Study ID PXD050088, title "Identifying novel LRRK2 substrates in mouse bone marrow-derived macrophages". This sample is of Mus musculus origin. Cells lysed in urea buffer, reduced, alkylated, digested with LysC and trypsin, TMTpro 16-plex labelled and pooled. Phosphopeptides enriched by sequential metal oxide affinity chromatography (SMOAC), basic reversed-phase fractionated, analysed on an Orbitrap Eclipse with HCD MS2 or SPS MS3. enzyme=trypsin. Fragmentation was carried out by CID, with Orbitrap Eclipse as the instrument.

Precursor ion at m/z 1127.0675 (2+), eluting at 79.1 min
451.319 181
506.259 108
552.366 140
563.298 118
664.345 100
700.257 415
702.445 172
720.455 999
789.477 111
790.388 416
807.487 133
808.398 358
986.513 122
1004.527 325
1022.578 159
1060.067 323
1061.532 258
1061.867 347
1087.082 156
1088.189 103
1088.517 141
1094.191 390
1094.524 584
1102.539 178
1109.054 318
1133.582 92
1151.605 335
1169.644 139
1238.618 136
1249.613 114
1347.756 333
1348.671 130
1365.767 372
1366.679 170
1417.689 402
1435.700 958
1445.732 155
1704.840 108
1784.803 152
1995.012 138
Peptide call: [+304.2071]-EETGSPVFSQS[+79.9663]PATK[+304.2071], probability 99%
Chemical formula: C83[13C]14H156N19[15N]4O35P; Calculated mass: 2252.1223 Da; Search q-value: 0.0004; Source protein: NFAT activation molecule 1 (Nfam1, Q8R4V1); Residues: 231-245; Precursor neutral mass: 2252.120 Da; Stretches of unproven order: E1-E2, G4-S5, P12-A13
Fragment ions: y1 451.319 | y2 552.366 | y4 720.455 | y7 1102.539 | y8 1249.613 | y9 1348.671 | y10 1445.732 | b2 563.298 | b3 664.345 | b5 808.398 | b7 1004.527 | b9 1238.618 | b10 1366.679 | y4-H2O 702.445 | y5-H3PO4 789.477 | y10-H3PO4 1347.756 | b5-H2O 790.388 | b7-H2O 986.513 | b8-H2O 1133.582 | b11-H3PO4 1435.700 | b14-H3PO4 1704.840 | b14-H2O 1784.803